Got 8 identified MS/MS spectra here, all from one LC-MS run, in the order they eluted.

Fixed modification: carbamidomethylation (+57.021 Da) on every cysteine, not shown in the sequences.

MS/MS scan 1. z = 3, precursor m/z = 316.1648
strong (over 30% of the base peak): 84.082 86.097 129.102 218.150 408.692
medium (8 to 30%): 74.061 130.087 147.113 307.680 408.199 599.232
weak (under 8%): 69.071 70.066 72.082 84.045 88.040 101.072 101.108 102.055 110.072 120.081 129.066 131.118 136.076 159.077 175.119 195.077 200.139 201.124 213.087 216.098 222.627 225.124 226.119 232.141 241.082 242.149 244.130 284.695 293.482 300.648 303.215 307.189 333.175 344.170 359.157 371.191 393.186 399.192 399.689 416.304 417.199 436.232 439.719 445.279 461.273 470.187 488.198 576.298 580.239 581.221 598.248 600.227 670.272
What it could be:
* LQEDKDAK | 0.90
Assigned peaks: 74.06: y1++ | 84.05: immonium E-H2O | 84.08: immonium K-NH3 | 86.10: immonium L/I | 88.04: immonium D | 101.07: immonium Q | 101.11: immonium K | 102.06: immonium E | 129.10: y1-H2O+ | 130.09: y1-NH3+ | 147.11: y1+ | 200.14: y2-H2O+ | 201.12: y2-NH3+ | 218.15: y2+ | 222.63: y4-NH3++ | 225.12: b2-NH3+ | 242.15: b2+ | 244.13: internal-DK | 333.18: y3+ | 344.17: y6-H2O++ | 359.16: internal-DKD | 371.19: b3+ | 408.20: y7-H2O++ | 408.69: y7-NH3++ | 417.20: y7++ | 461.27: y4+ | 488.20: internal-EDKD | 576.30: y5+

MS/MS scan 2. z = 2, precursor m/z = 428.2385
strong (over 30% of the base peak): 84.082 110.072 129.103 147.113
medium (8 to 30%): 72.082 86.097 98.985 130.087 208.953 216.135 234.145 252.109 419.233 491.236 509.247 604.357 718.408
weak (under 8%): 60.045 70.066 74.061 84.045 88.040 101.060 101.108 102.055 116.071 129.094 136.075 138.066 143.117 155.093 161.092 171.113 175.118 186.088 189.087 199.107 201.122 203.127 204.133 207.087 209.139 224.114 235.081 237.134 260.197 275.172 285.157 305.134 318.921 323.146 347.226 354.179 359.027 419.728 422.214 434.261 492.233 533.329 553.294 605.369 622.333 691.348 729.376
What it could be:
* HNAVSLSK | 0.99
Assigned peaks: 60.05: immonium S | 72.08: immonium V | 84.08: immonium K-NH3 | 86.10: immonium L/I | 101.11: immonium K | 110.07: immonium H | 129.10: y1-H2O+ | 130.09: y1-NH3+ | 143.12: internal-AV-CO | 147.11: y1+ | 171.11: internal-AV | 186.09: internal-NA | 201.12: internal-SL | 216.14: y2-H2O+ | 224.11: a2+ | 234.15: y2+ | 235.08: b2-NH3+ | 252.11: b2+ | 285.16: internal-NAV | 305.13: b3-H2O+ | 323.15: b3+ | 347.23: y3+ | 419.23: p-H2O++ | 419.73: p-NH3++ | 422.21: b4+ | 434.26: y4+ | 491.24: b5-H2O+ | 509.25: b5+ | 533.33: y5+ | 622.33: b6+ | 691.35: b7-H2O+ | 718.41: y7+

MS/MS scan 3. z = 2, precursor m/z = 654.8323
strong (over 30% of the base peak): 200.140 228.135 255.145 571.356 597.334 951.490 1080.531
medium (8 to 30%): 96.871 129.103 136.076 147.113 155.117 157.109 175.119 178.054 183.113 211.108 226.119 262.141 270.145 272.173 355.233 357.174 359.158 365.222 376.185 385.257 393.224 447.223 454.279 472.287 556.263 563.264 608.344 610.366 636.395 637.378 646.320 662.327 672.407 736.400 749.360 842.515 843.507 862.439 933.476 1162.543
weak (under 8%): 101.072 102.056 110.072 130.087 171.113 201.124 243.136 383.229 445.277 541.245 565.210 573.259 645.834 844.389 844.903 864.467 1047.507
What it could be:
* RGETFASLANDK | 0.99
Assigned peaks: 102.06: immonium E | 129.10: y1-H2O+ | 130.09: y1-NH3+ | 147.11: y1+ | 262.14: y2+ | 359.16: y3-NH3+ | 376.19: y3+ | 447.22: y4+ | 573.26: b11-NH3++ | 645.83: p-H2O++ | 646.32: p-NH3++ | 662.33: b6+ | 749.36: b7+ | 862.44: b8+ | 933.48: b9+ | 1047.51: b10+ | 1162.54: b11+

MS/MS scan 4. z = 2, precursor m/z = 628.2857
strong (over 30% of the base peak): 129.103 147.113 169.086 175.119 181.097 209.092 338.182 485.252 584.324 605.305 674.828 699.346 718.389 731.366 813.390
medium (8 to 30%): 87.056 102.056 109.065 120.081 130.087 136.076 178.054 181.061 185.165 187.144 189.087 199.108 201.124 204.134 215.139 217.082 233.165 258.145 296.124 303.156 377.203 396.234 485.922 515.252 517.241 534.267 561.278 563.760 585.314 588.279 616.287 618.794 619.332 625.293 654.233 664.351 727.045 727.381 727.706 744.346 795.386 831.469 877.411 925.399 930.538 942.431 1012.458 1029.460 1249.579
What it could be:
* EPSENDVFYR | 0.99
Assigned peaks: 87.06: immonium N | 102.06: a1+ | 120.08: immonium F | 136.08: immonium Y | 175.12: y1+ | 199.11: a2+ | 209.09: b2-H2O+ | 296.12: b3-H2O+ | 338.18: y2+ | 485.25: y3+ | 563.76: y9++ | 584.32: y4+ | 654.23: b6-H2O+ | 699.35: y5+ | 795.39: y6-H2O+ | 813.39: y6+ | 925.40: y7-NH3+ | 942.43: y7+ | 1029.46: y8+

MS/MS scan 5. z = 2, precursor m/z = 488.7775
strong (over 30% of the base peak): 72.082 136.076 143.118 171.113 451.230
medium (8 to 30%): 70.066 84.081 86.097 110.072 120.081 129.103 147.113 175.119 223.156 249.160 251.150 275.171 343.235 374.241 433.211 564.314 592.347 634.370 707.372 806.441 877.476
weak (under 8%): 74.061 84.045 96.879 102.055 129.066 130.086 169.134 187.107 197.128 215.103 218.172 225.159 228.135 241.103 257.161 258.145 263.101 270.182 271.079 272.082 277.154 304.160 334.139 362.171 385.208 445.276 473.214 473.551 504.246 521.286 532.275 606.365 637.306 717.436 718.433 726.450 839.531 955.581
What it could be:
* VAVDFAVQK | 0.99
Assigned peaks: 72.08: immonium V | 84.05: immonium Q-NH3 | 84.08: immonium K-NH3 | 120.08: immonium F | 129.10: y1-H2O+ | 130.09: y1-NH3+ | 143.12: a2+ | 147.11: y1+ | 171.11: b2+ | 187.11: internal-VD-CO | 215.10: internal-VD | 228.14: internal-VQ | 257.16: y2-H2O+ | 258.15: y2-NH3+ | 263.10: internal-DF | 270.18: b3+ | 275.17: y2+ | 334.14: internal-DFA | 362.17: internal-VDF | 374.24: y3+ | 385.21: b4+ | 433.21: internal-AVDF | 445.28: y4+ | 532.28: b5+ | 592.35: y5+ | 707.37: y6+ | 806.44: y7+ | 877.48: y8+

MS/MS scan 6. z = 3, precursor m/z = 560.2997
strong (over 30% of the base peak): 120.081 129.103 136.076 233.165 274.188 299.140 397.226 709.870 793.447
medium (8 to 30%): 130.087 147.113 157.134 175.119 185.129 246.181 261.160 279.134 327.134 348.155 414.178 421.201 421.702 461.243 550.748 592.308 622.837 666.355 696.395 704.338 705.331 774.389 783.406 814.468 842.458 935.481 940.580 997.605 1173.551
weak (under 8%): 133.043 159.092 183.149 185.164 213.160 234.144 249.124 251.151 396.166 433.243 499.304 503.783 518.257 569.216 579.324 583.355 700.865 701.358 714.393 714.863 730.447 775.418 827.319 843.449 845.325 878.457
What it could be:
* LFSSSCGPINKLEVK | 0.99
Assigned peaks: 120.08: immonium F | 129.10: y1-H2O+ | 130.09: y1-NH3+ | 133.04: immonium C(cam) | 147.11: y1+ | 233.17: a2+ | 246.18: y2+ | 261.16: b2+ | 499.30: y9++ | 579.32: y10++ | 622.84: y11++ | 666.36: y12++ | 700.87: y13-H2O++ | 701.36: y13-NH3++ | 709.87: y13++ | 730.45: y6+ | 783.41: y14++ | 940.58: y8+ | 997.61: y9+

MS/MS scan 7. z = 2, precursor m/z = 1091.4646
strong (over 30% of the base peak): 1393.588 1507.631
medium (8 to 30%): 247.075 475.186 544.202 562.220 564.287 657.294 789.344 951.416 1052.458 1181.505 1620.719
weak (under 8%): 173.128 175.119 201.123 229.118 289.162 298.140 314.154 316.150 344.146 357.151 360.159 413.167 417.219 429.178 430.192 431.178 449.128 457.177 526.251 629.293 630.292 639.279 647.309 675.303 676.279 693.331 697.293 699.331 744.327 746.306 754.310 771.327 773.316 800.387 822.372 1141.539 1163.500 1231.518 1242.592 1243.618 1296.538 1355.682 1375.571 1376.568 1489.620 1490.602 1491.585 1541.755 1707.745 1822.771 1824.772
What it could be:
* MDLDSINPDETEEEFQNR | 0.99
Assigned peaks: 173.13: internal-SI-CO | 175.12: y1+ | 201.12: internal-SI | 229.12: internal-DL | 247.08: b2+ | 289.16: y2+ | 298.14: internal-LDS-H2O | 316.15: internal-LDS | 344.15: internal-DLD | 360.16: b3+ | 417.22: y3+ | 430.19: internal-DSIN | 431.18: internal-DLDS | 457.18: b4-H2O+ | 475.19: b4+ | 544.20: b5-H2O+ | 562.22: b5+ | 564.29: y4+ | 647.31: a6+ | 657.29: b6-H2O+ | 675.30: b6+ | 693.33: y5+ | 697.29: y11++ | 754.31: y12++ | 771.33: b7-H2O+ | 789.34: b7+ | 822.37: y6+ | 951.42: y7+ | 1052.46: y8+ | 1163.50: y9-H2O+ | 1181.51: y9+ | 1231.52: b11+ | 1296.54: y10+ | 1375.57: y11-H2O+ | 1376.57: y11-NH3+ | 1393.59: y11+ | 1490.60: y12-NH3+ | 1507.63: y12+ | 1620.72: y13+ | 1707.75: y14+ | 1822.77: y15+

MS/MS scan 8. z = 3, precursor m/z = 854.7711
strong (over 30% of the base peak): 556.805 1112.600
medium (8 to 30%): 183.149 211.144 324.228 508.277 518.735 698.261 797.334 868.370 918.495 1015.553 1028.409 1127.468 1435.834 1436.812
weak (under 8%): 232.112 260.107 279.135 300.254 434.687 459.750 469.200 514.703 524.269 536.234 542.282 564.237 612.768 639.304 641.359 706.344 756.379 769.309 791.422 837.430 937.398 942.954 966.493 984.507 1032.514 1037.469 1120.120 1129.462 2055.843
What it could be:
* VCQYM(+15.99)VACVPLLPPPEDVAFLK | 0.90
Assigned peaks: 183.15: internal-PL-CO | 211.14: internal-PL | 232.11: a2+ | 260.11: b2+ | 324.23: internal-PLL | 459.75: y8++ | 508.28: y9++ | 536.23: internal-PPPED | 556.81: y10++ | 698.26: b5+ | 797.33: b6+ | 868.37: b7+ | 918.50: y8+ | 1015.55: y9+ | 1028.41: b8+ | 1112.60: y10+ | 1127.47: b9+ | 1435.83: y13+

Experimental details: Source organism: Saccharomyces cerevisiae. The sample: treatment: anti-FLAG pull-down (bait Xrn1-FLAG); extract: SDS-PAGE in-gel tryptic digest. Enzyme used for proteolysis: trypsin. Fragmentation by HCD; spectra measured on Q Exactive.